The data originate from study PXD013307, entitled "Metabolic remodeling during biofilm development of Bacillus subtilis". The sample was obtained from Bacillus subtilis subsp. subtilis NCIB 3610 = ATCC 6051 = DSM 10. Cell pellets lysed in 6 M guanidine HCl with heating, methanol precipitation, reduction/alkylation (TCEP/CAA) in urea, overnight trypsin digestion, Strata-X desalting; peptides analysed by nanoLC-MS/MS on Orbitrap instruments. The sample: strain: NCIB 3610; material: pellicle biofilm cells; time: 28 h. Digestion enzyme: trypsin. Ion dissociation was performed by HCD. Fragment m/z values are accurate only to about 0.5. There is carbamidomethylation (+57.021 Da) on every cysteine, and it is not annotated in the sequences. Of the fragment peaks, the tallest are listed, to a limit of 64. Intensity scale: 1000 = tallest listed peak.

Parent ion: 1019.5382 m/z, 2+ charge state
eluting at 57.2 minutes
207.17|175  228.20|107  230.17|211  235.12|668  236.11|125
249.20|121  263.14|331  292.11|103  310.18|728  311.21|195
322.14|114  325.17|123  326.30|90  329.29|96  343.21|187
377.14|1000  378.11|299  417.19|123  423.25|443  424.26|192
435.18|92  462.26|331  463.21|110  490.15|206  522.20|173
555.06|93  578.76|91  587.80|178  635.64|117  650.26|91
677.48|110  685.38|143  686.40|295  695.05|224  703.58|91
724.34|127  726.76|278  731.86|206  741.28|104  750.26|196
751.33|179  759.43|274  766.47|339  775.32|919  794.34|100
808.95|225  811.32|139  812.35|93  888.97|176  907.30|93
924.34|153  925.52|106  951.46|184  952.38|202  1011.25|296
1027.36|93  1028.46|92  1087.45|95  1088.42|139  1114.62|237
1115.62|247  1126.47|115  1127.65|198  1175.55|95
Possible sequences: {"FDNLPHSIYSLTQVLYK": "99%"}
Mods: none
Matched intensity: 47%
Protein: Response regulator aspartate phosphatase A (rapA, Q00828)
Location: 257-273
Organism: Bacillus subtilis
Observed mass: 2037.062 Da
Marked peaks: a2 at 235.12 | b2 at 263.14 | y2-H2O at 292.11 | y2 at 310.18 | b3 at 377.14 | b3 iso1 at 378.11 | y3 at 423.25 | a4 at 462.26 | b4 at 490.15 | y4 at 522.20 | y5 at 650.26 | b6 at 724.34 | y13(2+) at 775.32 | b7-NH3 at 794.34 | b7 at 811.32 | b7 iso1 at 812.35 | y8 at 951.46 | b9 at 1087.45 | y9 at 1114.62